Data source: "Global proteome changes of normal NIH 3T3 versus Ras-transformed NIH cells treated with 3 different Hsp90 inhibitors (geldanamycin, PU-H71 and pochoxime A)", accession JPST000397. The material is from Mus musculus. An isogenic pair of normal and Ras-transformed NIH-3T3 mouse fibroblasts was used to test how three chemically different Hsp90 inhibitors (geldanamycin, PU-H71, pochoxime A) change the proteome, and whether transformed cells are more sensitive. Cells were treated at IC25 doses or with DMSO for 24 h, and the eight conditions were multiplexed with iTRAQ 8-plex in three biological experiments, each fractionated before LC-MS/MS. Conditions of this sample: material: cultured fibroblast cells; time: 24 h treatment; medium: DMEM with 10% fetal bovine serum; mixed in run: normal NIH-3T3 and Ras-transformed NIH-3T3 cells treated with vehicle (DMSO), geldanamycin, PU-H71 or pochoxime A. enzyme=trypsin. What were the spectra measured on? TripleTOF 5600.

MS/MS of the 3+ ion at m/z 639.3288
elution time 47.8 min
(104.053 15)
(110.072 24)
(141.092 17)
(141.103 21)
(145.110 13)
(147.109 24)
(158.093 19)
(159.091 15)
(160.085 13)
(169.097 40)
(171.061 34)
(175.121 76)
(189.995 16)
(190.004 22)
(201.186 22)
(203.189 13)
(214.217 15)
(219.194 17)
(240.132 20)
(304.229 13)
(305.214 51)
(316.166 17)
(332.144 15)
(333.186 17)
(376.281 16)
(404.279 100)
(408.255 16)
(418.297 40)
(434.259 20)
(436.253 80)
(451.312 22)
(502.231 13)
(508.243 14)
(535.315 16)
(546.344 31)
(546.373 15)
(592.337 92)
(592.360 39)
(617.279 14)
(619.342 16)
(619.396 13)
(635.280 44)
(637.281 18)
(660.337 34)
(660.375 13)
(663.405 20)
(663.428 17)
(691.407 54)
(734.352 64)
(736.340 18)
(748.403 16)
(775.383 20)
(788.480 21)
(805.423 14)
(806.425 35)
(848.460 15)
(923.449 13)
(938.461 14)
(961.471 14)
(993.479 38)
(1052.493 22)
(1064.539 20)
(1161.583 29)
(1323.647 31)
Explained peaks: imm. M (104.05), y1-NH3 (158.09), y1 (175.12), internal PAA (240.13), whole tag (305.21), y3-NH3 (316.17), y3 (333.19), a1 (408.26), b1 (436.25), b2 (535.32), b3 (592.34), b4 (691.41), y9-CH4SO (993.48)
Top hit: [+304.2054]-MVGVPAAFDM[+15.9949]MLTGR
Probability: 0.50
Other possibilities: [+304.2054]-MVGVPAAFDMM[+15.9949]LTGR, probability 0.35
The peaks do not settle the modification site.
Protein: Trifunctional enzyme subunit alpha, mitochondrial (Hadha, Q8BMS1)
Residues: 191-205
Protein's organism: Mus musculus